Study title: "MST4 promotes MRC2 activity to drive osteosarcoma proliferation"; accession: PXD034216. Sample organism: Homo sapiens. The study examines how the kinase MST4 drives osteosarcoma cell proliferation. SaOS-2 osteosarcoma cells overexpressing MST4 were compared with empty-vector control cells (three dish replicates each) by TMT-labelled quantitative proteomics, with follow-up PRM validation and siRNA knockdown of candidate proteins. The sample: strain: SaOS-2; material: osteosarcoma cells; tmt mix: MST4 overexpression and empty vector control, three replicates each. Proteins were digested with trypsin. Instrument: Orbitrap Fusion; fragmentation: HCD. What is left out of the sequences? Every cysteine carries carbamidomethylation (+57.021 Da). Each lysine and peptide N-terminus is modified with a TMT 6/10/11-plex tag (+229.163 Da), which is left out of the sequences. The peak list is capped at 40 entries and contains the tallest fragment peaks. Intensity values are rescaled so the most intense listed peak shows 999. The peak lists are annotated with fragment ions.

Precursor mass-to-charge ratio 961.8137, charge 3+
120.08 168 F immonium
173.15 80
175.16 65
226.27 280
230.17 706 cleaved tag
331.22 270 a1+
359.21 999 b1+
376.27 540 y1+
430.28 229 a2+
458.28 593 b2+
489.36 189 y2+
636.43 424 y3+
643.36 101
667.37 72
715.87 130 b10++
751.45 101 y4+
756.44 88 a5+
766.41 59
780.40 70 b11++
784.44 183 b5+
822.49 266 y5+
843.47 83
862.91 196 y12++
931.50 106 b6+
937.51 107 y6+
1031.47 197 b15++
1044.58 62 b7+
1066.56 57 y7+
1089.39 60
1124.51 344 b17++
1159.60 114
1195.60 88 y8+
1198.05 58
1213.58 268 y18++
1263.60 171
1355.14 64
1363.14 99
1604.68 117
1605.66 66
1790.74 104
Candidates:
1. EVPTQFLDRDEEEEDADFLK, 0.99
Modifications: only the fixed ones; Formula: C121[13C]8H197N27[15N]2O45; Calculated monoisotopic mass: 2882.4227 Da; Mass error: -1.2 ppm; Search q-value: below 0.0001; From protein: Probable ATP-dependent RNA helicase DDX10 (DDX10, Q13206); Location: 618-637; Stretches of unproven order: P3-Q5, R9-D10